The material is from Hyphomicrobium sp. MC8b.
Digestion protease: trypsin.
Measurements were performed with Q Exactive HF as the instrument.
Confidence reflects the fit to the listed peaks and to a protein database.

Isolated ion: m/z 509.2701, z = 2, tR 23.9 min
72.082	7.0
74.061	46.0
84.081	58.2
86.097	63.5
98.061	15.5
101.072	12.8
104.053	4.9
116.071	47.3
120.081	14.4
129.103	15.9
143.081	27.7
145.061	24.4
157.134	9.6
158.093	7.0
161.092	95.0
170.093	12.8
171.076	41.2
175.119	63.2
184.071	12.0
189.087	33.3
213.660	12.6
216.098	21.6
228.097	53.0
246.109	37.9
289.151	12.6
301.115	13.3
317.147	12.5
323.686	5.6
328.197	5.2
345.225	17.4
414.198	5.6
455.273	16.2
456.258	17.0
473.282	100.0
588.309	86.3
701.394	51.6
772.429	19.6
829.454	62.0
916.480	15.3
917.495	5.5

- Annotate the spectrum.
  175.119 is y_1; 345.225 is y_3; 473.282 is y_4; 588.309 is y_5; 701.394 is y_6; 772.429 is y_7; 829.454 is y_8; 916.480 is y_9; 189.087 is b_2; 246.109 is b_3; 317.147 is b_4; 158.093 is y_1-NH3; 328.197 is y_3-NH3; 455.273 is y_4-H2O; 456.258 is y_4-NH3; 171.076 is b_2-H2O; 228.097 is b_3-H2O; 74.061 is a_1; 161.092 is a_2; 289.151 is a_4; 145.061 is internal SG; 216.098 is internal SGA; 301.115 is internal DQG; 414.198 is internal LDQG; 86.097 is imm. L/I; 101.072 is imm. Q

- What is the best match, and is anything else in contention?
  TSGALDQGLR
P(correct): 99%

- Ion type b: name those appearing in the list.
  b2, b3 and b4.